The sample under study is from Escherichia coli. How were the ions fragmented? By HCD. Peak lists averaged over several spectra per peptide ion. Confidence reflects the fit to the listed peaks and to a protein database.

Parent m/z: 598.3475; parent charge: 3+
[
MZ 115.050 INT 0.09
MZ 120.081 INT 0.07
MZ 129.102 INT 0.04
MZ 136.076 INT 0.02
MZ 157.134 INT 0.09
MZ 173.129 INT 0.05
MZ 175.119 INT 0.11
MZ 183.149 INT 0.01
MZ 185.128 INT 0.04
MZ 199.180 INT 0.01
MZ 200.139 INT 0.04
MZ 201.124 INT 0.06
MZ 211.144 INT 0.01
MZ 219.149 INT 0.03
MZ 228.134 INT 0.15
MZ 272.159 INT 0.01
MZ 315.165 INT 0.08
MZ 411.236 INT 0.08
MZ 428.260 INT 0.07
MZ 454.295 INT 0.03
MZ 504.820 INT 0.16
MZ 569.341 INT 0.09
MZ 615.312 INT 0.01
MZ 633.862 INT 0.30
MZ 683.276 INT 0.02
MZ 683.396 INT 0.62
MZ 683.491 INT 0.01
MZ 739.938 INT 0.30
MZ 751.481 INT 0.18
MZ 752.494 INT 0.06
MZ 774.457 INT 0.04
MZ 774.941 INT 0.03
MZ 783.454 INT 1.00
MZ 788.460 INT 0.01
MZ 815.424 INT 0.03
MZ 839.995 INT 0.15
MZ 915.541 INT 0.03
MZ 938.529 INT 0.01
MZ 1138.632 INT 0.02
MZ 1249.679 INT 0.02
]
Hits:
* [Carbamyl]-AISLVEETRPLLPGVR (confident, 99%)
Modified residues: carbamylation on the N-terminus; Molecular formula: C79H137N23O24; Matched intensity: 87%; Backbone bonds with an ion: 10 of 15; Taxon: Escherichia coli; Order taken from the database: L4-V5, P10-L12, P13-V15
Annotation: b1 at 115.050 | IS-CO internal at 173.129 | y1 at 175.119 | PL-CO internal at 183.149 | a2 at 200.139 | IS internal at 201.124 | PL internal at 211.144 | b2 at 228.134 | b3 at 315.165 | y4-NH3 at 411.236 | y8++ at 454.295 | y9++ at 504.820 | y10++ at 569.341 | y11++ at 633.862 | b12++ at 683.396 | y13++ at 739.938 | y7 at 751.481 | y7 isotope at 752.494 | y14-H2O++ at 774.457 | y14-NH3++ at 774.941 | y14++ at 783.454 | y15++ at 839.995 | y11-NH3 at 1249.679